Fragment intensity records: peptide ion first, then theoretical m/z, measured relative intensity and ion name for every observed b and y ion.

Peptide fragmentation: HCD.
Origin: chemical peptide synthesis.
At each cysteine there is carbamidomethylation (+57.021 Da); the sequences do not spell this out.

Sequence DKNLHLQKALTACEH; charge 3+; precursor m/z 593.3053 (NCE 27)
156.077:100.0 = y1
244.129:26.0 = b2
285.119:14.0 = y2
304.661:2.0 = b5²⁺
358.172:10.0 = b3
425.233:14.0 = b7²⁺
445.150:14.0 = y3
465.229:26.0 = y8²⁺
471.256:10.0 = b4
489.280:62.0 = b8²⁺
516.187:28.0 = y4
524.799:72.0 = b9²⁺
529.258:14.0 = y9²⁺
581.341:72.0 = b10²⁺
585.800:32.0 = y10²⁺
608.315:24.0 = b5
617.235:86.0 = y5
631.864:20.0 = b11²⁺
654.330:56.0 = y11²⁺
667.383:4.0 = b12²⁺
710.872:30.0 = y12²⁺
721.399:24.0 = b6
730.319:62.0 = y6
747.398:8.0 = b13²⁺
767.893:94.0 = y13²⁺
801.356:58.0 = y7
811.920:32.0 = b14²⁺
849.458:18.0 = b7
929.451:14.0 = y8

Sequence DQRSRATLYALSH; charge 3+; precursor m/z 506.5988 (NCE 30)
156.077:89.3 = y1
243.109:28.0 = y2
244.117:1.3 = b4²⁺
295.650:1.3 = y5²⁺
322.167:2.7 = b5²⁺
356.193:2.7 = y3
400.194:1.3 = b3
427.230:4.0 = y4
464.752:2.7 = b8²⁺
546.283:6.7 = b9²⁺
559.801:2.7 = y10²⁺
581.802:36.0 = b10²⁺
590.293:6.7 = y5
637.852:1.3 = y11²⁺
638.344:53.3 = b11²⁺
681.860:100.0 = b12²⁺

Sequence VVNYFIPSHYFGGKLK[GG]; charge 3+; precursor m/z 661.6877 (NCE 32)
199.144:36.0 = b2
261.156:5.0 = y1
313.187:25.0 = b3
476.250:4.0 = b4
532.288:16.0 = y8²⁺
559.356:4.0 = y4
575.804:9.0 = y9²⁺
616.378:16.0 = y5
624.330:92.0 = y10²⁺
680.872:24.0 = y11²⁺
754.406:12.0 = y12²⁺
763.446:30.0 = y6
835.938:10.0 = y13²⁺
892.960:20.0 = y14²⁺
926.509:33.0 = y7
1063.568:8.0 = y8
1150.600:10.0 = y9
1247.653:100.0 = y10
1360.737:8.0 = y11

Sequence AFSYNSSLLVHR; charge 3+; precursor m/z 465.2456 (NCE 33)
156.593:1.0 = y2²⁺
175.119:45.0 = y1
206.127:2.0 = y3²⁺
219.113:29.0 = b2
262.669:6.0 = y4²⁺
306.145:6.0 = b3
312.178:53.0 = y2
319.211:4.0 = y5²⁺
362.727:3.0 = y6²⁺
406.243:7.0 = y7²⁺
411.246:74.0 = y3
463.264:12.0 = y8²⁺
524.330:100.0 = y4
544.796:6.0 = y9²⁺
588.312:12.0 = y10²⁺
637.414:43.0 = y5
724.446:51.0 = y6
811.478:58.0 = y7
925.521:62.0 = y8
1088.585:3.0 = y9
1175.617:2.0 = y10